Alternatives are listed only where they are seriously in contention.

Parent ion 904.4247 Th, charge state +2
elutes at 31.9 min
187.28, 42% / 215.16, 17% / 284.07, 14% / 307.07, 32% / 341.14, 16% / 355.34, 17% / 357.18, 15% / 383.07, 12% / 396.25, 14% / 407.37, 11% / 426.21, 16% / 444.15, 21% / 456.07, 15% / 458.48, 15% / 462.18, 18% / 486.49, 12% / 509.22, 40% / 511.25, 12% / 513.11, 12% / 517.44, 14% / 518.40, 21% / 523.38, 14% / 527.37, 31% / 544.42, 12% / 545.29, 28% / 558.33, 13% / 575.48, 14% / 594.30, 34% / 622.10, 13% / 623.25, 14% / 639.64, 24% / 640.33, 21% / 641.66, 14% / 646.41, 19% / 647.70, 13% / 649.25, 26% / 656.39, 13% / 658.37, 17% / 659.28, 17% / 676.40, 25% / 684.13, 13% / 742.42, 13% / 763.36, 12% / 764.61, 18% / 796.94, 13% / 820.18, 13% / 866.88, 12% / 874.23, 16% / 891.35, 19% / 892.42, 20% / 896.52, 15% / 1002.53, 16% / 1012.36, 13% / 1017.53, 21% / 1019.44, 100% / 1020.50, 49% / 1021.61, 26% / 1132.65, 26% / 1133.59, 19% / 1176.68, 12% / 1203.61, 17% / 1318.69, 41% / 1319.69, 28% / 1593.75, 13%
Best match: TLSGMDAIQQNMNQTR - high
Modifications: none
Chemical formula: C71H122N24O27S2
Error: -0.2 ppm
Intensity explained: 41%
Cleavages seen: 9 of 15
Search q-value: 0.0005
Protein's organism: Nitratidesulfovibrio vulgaris
Neutral mass: 1806.835 Da
Peak identities:
518.40 → y4+
649.25 → y5+
763.36 → y6+
891.35 → y7+
1019.44 → y8+
1132.65 → y9+
1203.61 → y10+
1318.69 → y11+
1593.75 → y14+
215.16 → b2+
676.40 → b7+
1002.53 → y8-NH3+
284.07 → b3-H2O+
341.14 → b4-H2O+
658.37 → b7-H2O+
187.28 → a2+
462.18 → a5+
1020.50 → y8+ iso1
1133.59 → y9+ iso1
1319.69 → y11+ iso1

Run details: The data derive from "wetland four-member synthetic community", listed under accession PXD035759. Recorded for this sample: organism: Ruminiclostridium cellulolyticum + Desulfovibrio vulgaris + Methanospirillum hungatei + Methanosaeta concilii; strain: H10 + Hildenborough + JF-1 + GP6; material: cells (quad-culture cell pellet); medium: modified VM medium with 10 g/L cellulose. The peptides come from proteins digested with trypsin. The instrument in this experiment was LTQ Orbitrap Elite; ions were fragmented by HCD. Fragments were measured at unit resolution, so match them within 0.5 m/z.